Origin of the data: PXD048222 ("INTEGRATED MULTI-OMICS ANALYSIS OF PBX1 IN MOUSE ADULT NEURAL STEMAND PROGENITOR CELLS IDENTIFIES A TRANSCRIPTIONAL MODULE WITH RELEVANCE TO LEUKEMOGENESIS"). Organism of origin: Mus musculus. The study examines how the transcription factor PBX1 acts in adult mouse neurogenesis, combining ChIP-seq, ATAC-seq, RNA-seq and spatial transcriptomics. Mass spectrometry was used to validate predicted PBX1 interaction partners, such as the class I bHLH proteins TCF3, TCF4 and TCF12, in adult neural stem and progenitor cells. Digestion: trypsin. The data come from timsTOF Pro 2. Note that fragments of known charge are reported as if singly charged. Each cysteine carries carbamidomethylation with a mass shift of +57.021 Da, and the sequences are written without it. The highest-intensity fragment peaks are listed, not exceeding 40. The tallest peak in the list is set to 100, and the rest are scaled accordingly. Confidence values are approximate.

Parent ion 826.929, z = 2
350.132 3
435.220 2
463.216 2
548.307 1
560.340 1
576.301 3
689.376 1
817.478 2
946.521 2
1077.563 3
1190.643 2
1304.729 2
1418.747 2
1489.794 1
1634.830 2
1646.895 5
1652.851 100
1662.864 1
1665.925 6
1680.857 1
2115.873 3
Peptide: YADLLMEKETLQAK [very strong]
Molecular formula: C73H121N17O24S | Calculated mass: 1651.8491 Da | Cleavages seen: 9 of 13 | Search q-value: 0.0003 | Measured neutral mass: 1651.843 Da | Stretches of unproven order: T10-K14
Peak annotations:
350.132 → b(3)
435.220 → a(4)
463.216 → b(4)
548.307 → a(5)
560.340 → y(5)
576.301 → b(5)
689.376 → y(6)
817.478 → y(7)
946.521 → y(8)
1077.563 → y(9)
1190.643 → y(10)
1418.747 → y(12)
1489.794 → y(13)
1652.851 → prec